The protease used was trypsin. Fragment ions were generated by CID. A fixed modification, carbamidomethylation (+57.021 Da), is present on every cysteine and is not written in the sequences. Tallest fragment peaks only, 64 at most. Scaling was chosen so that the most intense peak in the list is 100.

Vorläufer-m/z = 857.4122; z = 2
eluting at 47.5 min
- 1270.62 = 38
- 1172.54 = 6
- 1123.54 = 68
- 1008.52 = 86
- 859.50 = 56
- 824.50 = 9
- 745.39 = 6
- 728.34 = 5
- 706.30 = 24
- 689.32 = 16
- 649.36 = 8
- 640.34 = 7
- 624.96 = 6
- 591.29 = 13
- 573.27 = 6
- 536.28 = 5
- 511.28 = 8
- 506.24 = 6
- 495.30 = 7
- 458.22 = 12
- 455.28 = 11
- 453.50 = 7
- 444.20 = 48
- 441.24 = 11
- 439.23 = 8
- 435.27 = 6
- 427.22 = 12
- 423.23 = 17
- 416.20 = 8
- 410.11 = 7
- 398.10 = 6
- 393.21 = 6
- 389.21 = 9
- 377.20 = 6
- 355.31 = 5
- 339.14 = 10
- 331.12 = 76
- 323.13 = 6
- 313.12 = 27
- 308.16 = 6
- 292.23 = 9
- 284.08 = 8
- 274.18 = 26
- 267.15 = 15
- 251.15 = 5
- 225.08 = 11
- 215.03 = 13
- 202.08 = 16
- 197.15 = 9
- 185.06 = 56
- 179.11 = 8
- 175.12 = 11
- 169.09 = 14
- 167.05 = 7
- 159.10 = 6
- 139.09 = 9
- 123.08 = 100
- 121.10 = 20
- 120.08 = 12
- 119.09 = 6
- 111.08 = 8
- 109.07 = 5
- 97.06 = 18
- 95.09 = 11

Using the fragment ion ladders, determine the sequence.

The precursor at m/z 857.4122 with charge 2+ has a neutral mass of 1712.810 Da.

y ladder from the C-terminus, baseline water + proton = 19.018:
y1 175.12: +156.10 = R
y2 274.18: +99.06 = V
y3 389.21: +115.03 = D
y4 536.28: +147.07 = F
y5 649.36: +113.08 = L/I
y 1008.52: +359.16 = a gap (residues unknown)
y 1123.54: +115.02 = D
y 1270.62: +147.08 = F
Step from the final y ion to the whole peptide (MH+): 443.20 = a gap (residues unknown)

In the b series, reading runs from the N-terminus and begins at a proton (1.007):
b2 202.08: +201.07 = a gap (could be N + S, in either order)
b3 331.12: +129.04 = E
b4 444.20: +113.08 = L/I
b5 591.29: +147.09 = F
b6 706.30: +115.01 = D

These singly charged ions give only part of the sequence: [gap 201.07]ELFD[gap 359.16]LFDVR. Each L may be isoleucine.

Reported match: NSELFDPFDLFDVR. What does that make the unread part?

Gap 201.07 -> NS (201.075)
Gap 359.16 -> PFD (359.148)
Calculated mass 1712.805 Da; observed 1712.810 Da.

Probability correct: 99%
Ions assigned: {"175.12": "y1", "274.18": "y2", "389.21": "y3", "536.28": "y4", "649.36": "y5", "1008.52": "y8", "1123.54": "y9", "1270.62": "y10", "202.08": "b2", "331.12": "b3", "444.20": "b4", "591.29": "b5", "706.30": "b6", "185.06": "b2-NH3", "313.12": "b3-H2O", "573.27": "b5-H2O", "120.08": "imm(F)"}